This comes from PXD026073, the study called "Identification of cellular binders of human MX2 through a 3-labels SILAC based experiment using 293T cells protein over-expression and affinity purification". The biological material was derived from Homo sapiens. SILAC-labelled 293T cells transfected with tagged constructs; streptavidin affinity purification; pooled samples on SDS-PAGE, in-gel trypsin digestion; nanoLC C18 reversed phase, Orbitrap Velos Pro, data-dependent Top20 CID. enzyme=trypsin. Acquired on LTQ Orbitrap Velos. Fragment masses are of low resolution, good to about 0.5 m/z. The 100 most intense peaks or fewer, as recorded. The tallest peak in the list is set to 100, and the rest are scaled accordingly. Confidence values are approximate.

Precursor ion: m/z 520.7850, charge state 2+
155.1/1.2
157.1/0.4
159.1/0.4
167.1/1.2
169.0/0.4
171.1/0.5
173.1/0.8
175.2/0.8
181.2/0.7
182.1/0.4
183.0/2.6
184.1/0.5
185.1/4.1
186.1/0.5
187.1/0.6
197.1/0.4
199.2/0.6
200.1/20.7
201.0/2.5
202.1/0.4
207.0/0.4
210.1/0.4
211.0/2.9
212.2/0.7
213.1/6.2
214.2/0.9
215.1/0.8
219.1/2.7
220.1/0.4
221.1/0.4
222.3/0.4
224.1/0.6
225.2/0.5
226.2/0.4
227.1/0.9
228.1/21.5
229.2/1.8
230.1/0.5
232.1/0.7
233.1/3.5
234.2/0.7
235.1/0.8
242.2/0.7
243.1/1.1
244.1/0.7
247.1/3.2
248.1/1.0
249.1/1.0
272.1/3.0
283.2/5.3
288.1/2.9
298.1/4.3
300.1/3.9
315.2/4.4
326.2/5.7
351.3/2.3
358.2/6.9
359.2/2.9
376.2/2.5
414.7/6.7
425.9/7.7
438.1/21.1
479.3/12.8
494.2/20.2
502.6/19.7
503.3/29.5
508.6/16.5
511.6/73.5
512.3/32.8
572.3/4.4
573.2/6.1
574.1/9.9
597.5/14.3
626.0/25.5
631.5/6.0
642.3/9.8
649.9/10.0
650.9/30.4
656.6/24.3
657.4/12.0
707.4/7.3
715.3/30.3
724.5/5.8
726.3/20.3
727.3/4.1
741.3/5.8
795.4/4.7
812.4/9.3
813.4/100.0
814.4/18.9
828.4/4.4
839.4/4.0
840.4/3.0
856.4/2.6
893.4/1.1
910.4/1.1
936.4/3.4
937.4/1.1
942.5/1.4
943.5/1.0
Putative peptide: NLSEEGLLR[Label:13C(6)15N(4)] 99%
Elemental formula: C37[13C]6H75N9[15N]4O16; Monoisotopic mass: 1039.5537 Da; Error: +1.6 ppm; Explained intensity: 40%; Cleavages seen: 5 of 8; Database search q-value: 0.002; Source protein: General transcription factor 3C polypeptide 1 (GTF3C1, Q12789)
Peak labels:
813.4 → y7
511.6 → prec-18^2
228.1 → b2
200.1 → a2
726.3 → y6
814.4 → y7 isotope
597.5 → y5
573.2 → b5
795.4 → y7-18
828.4 → a8
315.2 → b3
727.3 → y6 isotope
185.1 → y1
839.4 → b8-17
211.0 → b2-17
856.4 → b8